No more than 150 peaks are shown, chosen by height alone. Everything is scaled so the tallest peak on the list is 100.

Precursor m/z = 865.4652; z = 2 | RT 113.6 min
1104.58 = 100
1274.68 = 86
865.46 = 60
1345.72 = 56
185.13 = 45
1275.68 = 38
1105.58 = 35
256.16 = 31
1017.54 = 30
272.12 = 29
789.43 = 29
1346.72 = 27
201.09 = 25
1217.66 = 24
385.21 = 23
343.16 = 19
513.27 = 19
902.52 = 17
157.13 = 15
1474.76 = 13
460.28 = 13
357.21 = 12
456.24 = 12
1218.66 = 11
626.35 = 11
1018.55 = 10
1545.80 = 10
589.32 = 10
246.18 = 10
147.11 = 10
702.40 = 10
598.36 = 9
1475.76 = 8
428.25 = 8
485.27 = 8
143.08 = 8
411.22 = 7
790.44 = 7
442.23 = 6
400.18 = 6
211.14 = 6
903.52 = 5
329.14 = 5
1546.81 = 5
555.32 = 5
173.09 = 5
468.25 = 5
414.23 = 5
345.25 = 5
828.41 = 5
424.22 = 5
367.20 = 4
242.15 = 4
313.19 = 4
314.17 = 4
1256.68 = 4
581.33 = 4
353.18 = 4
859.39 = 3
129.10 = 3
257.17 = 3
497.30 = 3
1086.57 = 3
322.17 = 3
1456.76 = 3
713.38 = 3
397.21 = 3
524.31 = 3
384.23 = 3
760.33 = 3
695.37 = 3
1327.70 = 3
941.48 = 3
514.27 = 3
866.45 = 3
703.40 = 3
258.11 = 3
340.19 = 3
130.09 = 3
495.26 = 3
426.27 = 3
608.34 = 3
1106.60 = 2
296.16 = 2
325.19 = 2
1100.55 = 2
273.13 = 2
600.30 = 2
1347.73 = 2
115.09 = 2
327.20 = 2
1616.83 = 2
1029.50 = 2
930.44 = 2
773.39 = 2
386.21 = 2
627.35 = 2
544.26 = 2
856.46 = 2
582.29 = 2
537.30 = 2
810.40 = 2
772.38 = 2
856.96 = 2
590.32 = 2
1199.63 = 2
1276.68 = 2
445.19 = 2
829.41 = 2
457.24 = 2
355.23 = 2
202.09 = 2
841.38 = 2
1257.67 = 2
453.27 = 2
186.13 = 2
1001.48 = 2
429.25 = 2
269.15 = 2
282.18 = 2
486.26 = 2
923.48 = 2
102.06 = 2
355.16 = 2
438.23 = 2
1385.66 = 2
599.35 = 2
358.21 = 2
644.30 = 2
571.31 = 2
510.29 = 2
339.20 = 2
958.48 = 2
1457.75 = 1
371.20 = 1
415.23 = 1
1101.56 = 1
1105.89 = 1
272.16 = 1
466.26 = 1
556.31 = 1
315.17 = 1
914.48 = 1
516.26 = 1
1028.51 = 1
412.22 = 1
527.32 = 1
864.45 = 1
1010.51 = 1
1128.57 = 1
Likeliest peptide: LAAEAGLSDLSLEDVVK
Confidence in the match: very strong, 99%
PTMs: none
Chemical formula: C75H128N18O28
Calculated monoisotopic mass: 1728.9145 Da
Precursor error: +0.8 ppm
Matched intensity: 86%
Bond coverage: 16 of 16
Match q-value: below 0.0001
Order not fixed by the main ion series: none
Peak assignments: 102.06 is immonium E | 115.09 is internal-AA-CO | 129.10 is y1-H2O | 130.09 is y1-NH3 | 143.08 is internal-AA | 147.11 is y1 | 157.13 is a2 | 173.09 is internal-AE-CO | 185.13 is b2 | 186.13 is b2 iso1 | 201.09 is internal-AE | 202.09 is internal-AE iso1 | 242.15 is internal-AGL | 246.18 is y2 | 256.16 is b3 | 257.17 is b3 iso1 | 258.11 is internal-EAG | 272.12 is internal-AAE | 273.13 is internal-AAE iso1 | 314.17 is internal-DVV | 329.14 is internal-AEAG | 343.16 is internal-AAEA | 345.25 is y3 | 357.21 is a4 | 358.21 is a4 iso1 | 367.20 is b4-H2O | 385.21 is b4 | 386.21 is b4 iso1 | 428.25 is a5 | 438.23 is b5-H2O | 445.19 is internal-SLED | 456.24 is b5 | 460.28 is y4 | 485.27 is a6 | 495.26 is b6-H2O | 513.27 is b6 | 514.27 is b6 iso1 | 571.31 is y5-H2O | 589.32 is y5 | 590.32 is y5 iso1 | 598.36 is a7 | 599.35 is a7 iso1 | 608.34 is b7-H2O | 626.35 is b7 | 627.35 is b7 iso1 | 695.37 is b8-H2O | 702.40 is y6 | 703.40 is y6 iso1 | 713.38 is b8 | 789.43 is y7 | 790.44 is y7 iso1 | 810.40 is b9-H2O | 828.41 is b9 | 829.41 is b9 iso1 | 856.46 is p-H2O^2 | 856.96 is p-H2O^2 iso1 | 865.46 is p^2 | 902.52 is y8 | 903.52 is y8 iso1 | 923.48 is b10-H2O | 941.48 is b10 | 1010.51 is b11-H2O | 1017.54 is y9 | 1018.55 is y9 iso1 | 1028.51 is b11 | 1086.57 is y10-H2O | 1104.58 is y10 | 1105.58 is y10 iso1 | 1217.66 is y11 | 1218.66 is y11 iso1 | 1256.68 is y12-H2O | 1274.68 is y12 | 1275.68 is y12 iso1 | 1276.68 is y12 iso2 | 1327.70 is y13-H2O | 1345.72 is y13 | 1346.72 is y13 iso1 | 1347.73 is y13 iso2 | 1456.76 is y14-H2O | 1457.75 is y14-H2O iso1 | 1474.76 is y14 | 1475.76 is y14 iso1 | 1545.80 is y15 | 1546.81 is y15 iso1 | 1616.83 is y16

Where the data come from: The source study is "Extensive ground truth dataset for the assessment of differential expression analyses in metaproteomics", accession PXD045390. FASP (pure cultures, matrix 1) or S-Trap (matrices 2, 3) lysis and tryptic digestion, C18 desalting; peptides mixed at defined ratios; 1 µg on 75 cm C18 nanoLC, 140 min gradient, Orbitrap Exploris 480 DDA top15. The peptides result from digestion with trypsin. Instrument used: Orbitrap Exploris 480. Fragmentation used: HCD.